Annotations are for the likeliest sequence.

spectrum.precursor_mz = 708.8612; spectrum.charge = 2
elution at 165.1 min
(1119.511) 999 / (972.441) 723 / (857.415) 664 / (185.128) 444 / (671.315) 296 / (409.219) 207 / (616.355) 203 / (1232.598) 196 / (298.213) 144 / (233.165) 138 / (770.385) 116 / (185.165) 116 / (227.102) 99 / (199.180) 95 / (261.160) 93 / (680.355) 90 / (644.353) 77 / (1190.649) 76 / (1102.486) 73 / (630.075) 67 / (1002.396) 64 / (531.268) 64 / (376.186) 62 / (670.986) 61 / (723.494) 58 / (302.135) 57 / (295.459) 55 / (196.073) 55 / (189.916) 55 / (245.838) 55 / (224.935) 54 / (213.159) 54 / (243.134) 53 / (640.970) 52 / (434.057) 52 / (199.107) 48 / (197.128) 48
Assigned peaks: 409.22 = y(3) | 671.32 = y(5) | 770.39 = y(6) | 857.42 = y(7) | 972.44 = y(8) | 1119.51 = y(9) | 1232.60 = y(10) | 185.13 = b(2) | 298.21 = b(3) | 1102.49 = y(9)-NH3 | 233.17 = internal-IF-CO | 261.16 = internal-IF | 302.14 = internal-DSV | 376.19 = internal-IFD
Ranked matches:
1) ALIFDSVFDAYR: almost certain
Theoretical neutral mass: 1415.7085 Da
Precursor mass error: -0.5 ppm
Share of listed intensity explained: 72%
Bonds covered: 7 of 11
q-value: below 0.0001
From protein: Elongation factor 4 (lepA, Q8KCH0)
Taxon: Chlorobaculum tepidum
Measured neutral mass: 1415.708 Da
Stretches of unproven order: A1-L2, F8-D9, A10-R12

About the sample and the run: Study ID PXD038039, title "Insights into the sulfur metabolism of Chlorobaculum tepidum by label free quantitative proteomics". Taxonomy: Chlorobaculum tepidum TLS. The sample: material: whole cell lysate; time: 40 hours post incubation. The digest was prepared with trypsin. Fragment ions were generated by HCD.